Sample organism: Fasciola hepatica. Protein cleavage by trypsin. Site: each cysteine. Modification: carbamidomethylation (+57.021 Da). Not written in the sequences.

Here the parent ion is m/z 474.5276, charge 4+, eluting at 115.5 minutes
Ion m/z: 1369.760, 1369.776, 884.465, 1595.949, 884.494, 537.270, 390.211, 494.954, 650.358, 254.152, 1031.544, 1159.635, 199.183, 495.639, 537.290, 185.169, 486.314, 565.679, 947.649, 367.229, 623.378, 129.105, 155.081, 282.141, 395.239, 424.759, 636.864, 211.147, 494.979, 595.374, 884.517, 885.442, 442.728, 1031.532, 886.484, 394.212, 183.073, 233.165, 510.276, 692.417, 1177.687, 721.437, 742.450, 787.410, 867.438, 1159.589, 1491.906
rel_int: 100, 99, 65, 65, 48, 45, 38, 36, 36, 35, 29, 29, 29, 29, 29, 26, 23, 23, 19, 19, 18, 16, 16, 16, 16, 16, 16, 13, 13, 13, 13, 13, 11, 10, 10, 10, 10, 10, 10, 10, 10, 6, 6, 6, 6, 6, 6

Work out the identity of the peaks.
[(1369.776, "y12"), (884.465, "y8"), (1595.949, "y14"), (537.270, "y5"), (390.211, "y4"), (494.954, "y13+++"), (650.358, "y6"), (1031.544, "y9"), (1159.635, "y10"), (565.679, "y15+++"), (623.378, "b6"), (282.141, "b3-H2O"), (636.864, "y11++"), (394.212, "y7++"), (183.073, "b2-H2O"), (787.410, "y7"), (867.438, "y8-NH3")]

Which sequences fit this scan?
EAVILPIKFPHLFTGGR, probability 99%

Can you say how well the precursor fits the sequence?
The error is -0.8 ppm relative to the theoretical m/z of 474.5280.

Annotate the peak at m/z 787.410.
Ion: y7. m/z: 787.410. Corresponds to the last 7 residues (HLFTGGR), charge 1+.

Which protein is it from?
Vacuolar protein-sorting-associated protein 4 (D915_001141, A0A4E0RIW6), residues 149 to 165.

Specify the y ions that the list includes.
y4, y5, y6, y7, y8, y9, y10, y11, y12, y13, y14 and y15.